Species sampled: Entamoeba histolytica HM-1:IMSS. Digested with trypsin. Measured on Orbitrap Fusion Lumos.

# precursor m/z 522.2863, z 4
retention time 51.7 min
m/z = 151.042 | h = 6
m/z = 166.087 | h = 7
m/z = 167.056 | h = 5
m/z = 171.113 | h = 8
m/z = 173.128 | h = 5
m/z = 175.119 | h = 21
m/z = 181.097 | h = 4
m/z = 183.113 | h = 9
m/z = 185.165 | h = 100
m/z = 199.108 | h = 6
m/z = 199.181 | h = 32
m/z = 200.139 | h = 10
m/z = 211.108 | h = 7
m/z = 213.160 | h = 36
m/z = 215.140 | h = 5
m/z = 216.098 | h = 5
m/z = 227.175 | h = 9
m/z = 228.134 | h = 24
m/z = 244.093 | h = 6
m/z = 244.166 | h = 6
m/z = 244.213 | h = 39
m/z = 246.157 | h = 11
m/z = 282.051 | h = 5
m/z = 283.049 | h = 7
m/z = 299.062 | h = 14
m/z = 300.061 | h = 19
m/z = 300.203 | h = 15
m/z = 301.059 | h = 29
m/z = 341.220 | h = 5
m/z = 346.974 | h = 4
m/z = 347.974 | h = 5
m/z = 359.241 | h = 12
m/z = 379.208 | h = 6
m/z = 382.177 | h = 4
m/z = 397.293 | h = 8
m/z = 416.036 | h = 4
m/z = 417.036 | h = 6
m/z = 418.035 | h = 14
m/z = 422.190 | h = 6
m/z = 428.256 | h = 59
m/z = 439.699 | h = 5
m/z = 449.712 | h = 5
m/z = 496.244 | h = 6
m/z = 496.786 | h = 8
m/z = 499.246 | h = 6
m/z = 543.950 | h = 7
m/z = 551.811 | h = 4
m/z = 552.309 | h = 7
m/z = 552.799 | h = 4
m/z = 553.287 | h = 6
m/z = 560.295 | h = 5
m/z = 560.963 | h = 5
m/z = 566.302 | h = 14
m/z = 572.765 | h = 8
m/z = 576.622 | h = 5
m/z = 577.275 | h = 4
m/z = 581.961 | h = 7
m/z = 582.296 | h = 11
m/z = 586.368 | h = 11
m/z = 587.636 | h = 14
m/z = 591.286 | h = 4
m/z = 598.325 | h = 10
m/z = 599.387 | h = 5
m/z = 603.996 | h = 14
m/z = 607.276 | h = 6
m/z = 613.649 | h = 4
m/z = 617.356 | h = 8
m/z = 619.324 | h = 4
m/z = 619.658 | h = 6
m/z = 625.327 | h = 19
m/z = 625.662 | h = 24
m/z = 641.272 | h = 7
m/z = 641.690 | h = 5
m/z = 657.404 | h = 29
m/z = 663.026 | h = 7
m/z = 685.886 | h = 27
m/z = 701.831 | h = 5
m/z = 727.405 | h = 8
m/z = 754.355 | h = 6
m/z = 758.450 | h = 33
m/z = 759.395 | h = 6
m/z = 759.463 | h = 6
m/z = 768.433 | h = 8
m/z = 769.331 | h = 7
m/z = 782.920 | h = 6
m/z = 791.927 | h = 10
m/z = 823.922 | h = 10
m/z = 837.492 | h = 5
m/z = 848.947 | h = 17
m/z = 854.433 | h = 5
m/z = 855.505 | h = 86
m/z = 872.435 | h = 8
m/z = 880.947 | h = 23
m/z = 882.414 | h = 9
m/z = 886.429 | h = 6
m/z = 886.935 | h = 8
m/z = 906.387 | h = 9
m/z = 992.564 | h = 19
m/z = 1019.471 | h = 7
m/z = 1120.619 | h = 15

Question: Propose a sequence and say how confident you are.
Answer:
- VLLNEM[+15.9949]HIQHPTANLIAR (99%)

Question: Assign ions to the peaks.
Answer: 185.165 (a2); 855.505 (y8); 428.256 (y8^2); 213.160 (b2); 758.450 (y7); 199.181 (internal-LL-28); 657.404 (y6); 685.886 (y12^2); 228.134 (internal-LN); 625.662 (y16^3 isotope); 880.947 (y15^2); 175.119 (y1); 625.327 (y16^3); 992.564 (y9); 848.947 (y15-64^2); 1120.619 (y10); 587.636 (y15^3); 359.241 (y3); 246.157 (y2); 586.368 (y5); 823.922 (y14^2); 791.927 (y14-64^2); 200.139 (internal-LN-28); 227.175 (internal-LL); 872.435 (y15-17^2); 496.786 (y9^2); 171.113 (internal-PT-28); 617.356 (y11^2); 552.309 (b5-17); 663.026 (y17^3); 199.108 (internal-PT); 244.093 (internal-NE); 379.208 (internal-HIQ); 837.492 (y8-18); 341.220 (internal-LLN); 216.098 (internal-NE-28); 551.811 (y10-18^2); 181.097 (internal-PT-18)